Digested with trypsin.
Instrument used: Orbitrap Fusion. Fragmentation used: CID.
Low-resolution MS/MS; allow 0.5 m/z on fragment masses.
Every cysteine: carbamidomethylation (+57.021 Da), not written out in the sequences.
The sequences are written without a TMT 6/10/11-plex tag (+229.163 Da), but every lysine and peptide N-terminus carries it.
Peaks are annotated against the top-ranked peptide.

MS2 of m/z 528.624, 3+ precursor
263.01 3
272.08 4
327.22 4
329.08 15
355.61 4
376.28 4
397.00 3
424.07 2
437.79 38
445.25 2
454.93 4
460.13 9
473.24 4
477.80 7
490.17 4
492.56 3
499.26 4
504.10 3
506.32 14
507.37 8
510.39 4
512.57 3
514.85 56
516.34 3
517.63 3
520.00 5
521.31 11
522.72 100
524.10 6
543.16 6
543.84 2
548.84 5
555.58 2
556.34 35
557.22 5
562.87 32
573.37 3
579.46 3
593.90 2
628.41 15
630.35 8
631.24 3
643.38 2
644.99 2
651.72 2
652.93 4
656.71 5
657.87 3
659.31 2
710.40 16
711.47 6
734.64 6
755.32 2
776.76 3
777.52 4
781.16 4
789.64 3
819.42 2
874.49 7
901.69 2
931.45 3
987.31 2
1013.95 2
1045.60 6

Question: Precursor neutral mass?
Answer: 1582.850 Da, calculated as (m/z − 1.00728) × 3.

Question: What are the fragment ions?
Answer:
| m/z | ion |
|---|---|
| 272.08 | y2 +PR |
| 460.13 | y4 +MG |
| 573.37 | y5 +L |
| 630.35 | y6 +G |
| 874.49 | y8 +PM[+15.9949] |
| 437.79 | y8 2+ |
| 931.45 | y9 +G |
| 514.85 | y10 2+ +P |
| 499.26 | b3 +VGL |
| 556.34 | b4 +G |
| 710.40 | b6 +PG |
| 506.32 | b9 2+ +PM[+15.9949]G |
| 562.87 | b10 2+ +L |
| 329.08 | y3 or b1 |
| 628.41 | y13 2+ or b11 2+ |
| 522.72 | prec-H2O 3+ |
| 557.22 | b4 isotope |
| 631.24 | y6 isotope |
| 711.47 | b6 isotope |

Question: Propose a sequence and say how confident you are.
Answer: VGLGPGPM[+15.9949]GLMGPR
Match confidence: fairly confident
Also possible: VGLGPGP[+15.9949]MGLMGPR - doubtful
These differ only in where the modification sits.

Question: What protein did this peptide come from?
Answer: Collagen alpha-2(I) chain (COL1A2, P08123), residues 86 to 99.

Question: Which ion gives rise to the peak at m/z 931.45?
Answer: The ion observed at m/z 931.45 is y9. It represents the last 9 residues (GPMGLMGPR), charge 1+.

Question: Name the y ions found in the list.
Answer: y2, y4, y5, y6, y8, y9 and y10.

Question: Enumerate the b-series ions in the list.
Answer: b3, b4, b6, b9 and b10.